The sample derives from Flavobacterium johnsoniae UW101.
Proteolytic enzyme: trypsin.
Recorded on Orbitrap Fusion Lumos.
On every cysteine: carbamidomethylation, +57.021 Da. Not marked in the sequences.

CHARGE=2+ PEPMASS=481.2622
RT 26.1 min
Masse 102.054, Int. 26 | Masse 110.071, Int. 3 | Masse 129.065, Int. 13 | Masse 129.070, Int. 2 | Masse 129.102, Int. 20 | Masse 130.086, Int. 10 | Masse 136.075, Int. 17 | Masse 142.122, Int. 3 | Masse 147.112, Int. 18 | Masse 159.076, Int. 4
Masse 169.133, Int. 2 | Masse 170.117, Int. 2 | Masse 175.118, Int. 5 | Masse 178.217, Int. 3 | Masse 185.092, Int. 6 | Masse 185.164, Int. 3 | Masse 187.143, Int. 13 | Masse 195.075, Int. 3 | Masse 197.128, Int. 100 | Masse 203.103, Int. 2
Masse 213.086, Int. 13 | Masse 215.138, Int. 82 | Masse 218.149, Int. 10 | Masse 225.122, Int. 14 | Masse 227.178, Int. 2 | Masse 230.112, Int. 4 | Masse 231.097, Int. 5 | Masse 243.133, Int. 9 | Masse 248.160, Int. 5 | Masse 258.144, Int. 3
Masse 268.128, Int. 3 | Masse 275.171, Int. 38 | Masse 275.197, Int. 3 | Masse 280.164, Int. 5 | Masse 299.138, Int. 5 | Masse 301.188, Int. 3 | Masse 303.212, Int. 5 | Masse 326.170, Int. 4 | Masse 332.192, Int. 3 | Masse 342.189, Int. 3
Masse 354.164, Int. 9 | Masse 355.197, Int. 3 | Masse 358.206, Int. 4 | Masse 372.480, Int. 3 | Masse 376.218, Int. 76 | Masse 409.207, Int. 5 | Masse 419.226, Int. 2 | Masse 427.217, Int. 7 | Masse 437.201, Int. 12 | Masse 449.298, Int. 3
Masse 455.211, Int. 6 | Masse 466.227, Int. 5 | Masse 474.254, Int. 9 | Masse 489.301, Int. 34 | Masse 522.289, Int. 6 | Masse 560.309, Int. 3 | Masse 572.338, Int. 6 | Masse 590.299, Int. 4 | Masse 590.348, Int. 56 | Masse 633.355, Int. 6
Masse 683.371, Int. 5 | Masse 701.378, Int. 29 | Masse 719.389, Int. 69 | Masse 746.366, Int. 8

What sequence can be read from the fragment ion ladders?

Precursor m/z 481.2622 at 2+ works out to 960.510 Da neutral mass.

Reading from the C-terminal end, the y series starts at water plus a proton (19.018):
y1 147.112: +128.094 = K
y2 218.149: +71.037 = A
y3 275.171: +57.022 = G
y4 376.218: +101.047 = T
y5 489.301: +113.083 = L/I
y6 590.348: +101.047 = T
y7 719.389: +129.041 = E
What remains between the final y ion and the whole peptide (MH+)? 242.13 = a gap that may be E + L/I, or K + N (this step gives no order)

These singly charged ions give only part of the sequence: [gap 242.13]ETLTGAK. Leu and Ile weigh the same, so both are written L.

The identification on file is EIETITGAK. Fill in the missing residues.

The gap of 242.13 is EI, calculated 242.127.
Its calculated mass is 960.513 Da, and the precursor gives 960.510.

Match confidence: very strong
Annotation: a2 (215.138) | y4 (376.218) | y7 (719.389) | y6 (590.348) | y3 (275.171) | y5 (489.301) | y7-H2O (701.378) | a1 (102.054) | y1-H2O (129.102) | y1 (147.112) | b2-H2O (225.122) | internal-ET-H2O (213.086) | internal-GA (129.065) | y1-NH3 (130.086) | y2 (218.149) | b2 (243.133) | b3-H2O (354.164) | b4-H2O (455.211) | y6-H2O (572.338) | internal-ET (231.097) | internal-TGA (230.112) | y4-H2O (358.206) | internal-TG (159.076) | y3-NH3 (258.144) | internal-ET-CO (203.103)